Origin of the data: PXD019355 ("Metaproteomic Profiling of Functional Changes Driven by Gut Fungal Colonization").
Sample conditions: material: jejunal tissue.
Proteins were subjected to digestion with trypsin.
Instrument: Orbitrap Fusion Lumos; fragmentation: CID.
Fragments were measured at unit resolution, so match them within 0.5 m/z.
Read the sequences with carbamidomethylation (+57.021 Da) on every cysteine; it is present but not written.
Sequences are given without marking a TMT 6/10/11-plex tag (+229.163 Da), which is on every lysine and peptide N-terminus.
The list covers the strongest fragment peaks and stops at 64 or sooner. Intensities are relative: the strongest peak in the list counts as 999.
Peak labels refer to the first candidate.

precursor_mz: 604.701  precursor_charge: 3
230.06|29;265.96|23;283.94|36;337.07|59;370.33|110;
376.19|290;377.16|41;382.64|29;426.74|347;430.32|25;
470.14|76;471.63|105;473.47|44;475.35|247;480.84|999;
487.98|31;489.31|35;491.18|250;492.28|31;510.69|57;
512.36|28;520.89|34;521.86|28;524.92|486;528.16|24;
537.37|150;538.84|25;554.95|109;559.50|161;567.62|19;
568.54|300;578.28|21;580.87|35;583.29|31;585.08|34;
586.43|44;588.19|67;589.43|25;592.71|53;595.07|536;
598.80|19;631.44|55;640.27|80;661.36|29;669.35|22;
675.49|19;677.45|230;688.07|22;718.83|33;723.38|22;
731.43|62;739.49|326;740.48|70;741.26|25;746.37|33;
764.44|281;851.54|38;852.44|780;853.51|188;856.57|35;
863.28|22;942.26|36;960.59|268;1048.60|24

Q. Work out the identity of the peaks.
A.
| m/z | ion |
|---|---|
| 376.19 | y1 +K |
| 491.18 | y2 +D |
| 677.45 | y4 +AD |
| 764.44 | y5 +S |
| 863.28 | y6 +V |
| 960.59 | y7 +P |
| 480.84 | y7^2 |
| 537.37 | y8^2 +L |
| 430.32 | b2 +SI |
| 640.27 | b4 +PI |
| 739.49 | b5 +V |
| 370.33 | b5^2 |
| 852.44 | b6 +L |
| 426.74 | b6^2 |
| 475.35 | b7^2 +P |
| 1048.60 | b8 +V |
| 524.92 | b8^2 |
| 568.54 | b9^2 +S |
| 661.36 | b11^2 +AD |
| 746.37 | y5-H2O |
| 471.63 | y7-H2O^2 |
| 559.50 | b9-H2O^2 |
| 595.07 | b10-H2O^2 |
| 377.16 | y1 M+1 |
| 492.28 | y2 M+1 |
| 740.48 | b5 M+1 |
| 853.51 | b6 M+1 |

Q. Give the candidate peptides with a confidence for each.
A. SIPIVLPVSADDK [confident]

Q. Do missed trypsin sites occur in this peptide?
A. Zero.

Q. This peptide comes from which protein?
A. Bifunctional 3'-phosphoadenosine 5'-phosphosulfate synthase 2 (Papss2, O88428), residues 301 to 313 (other genes whose proteins hold it: 1).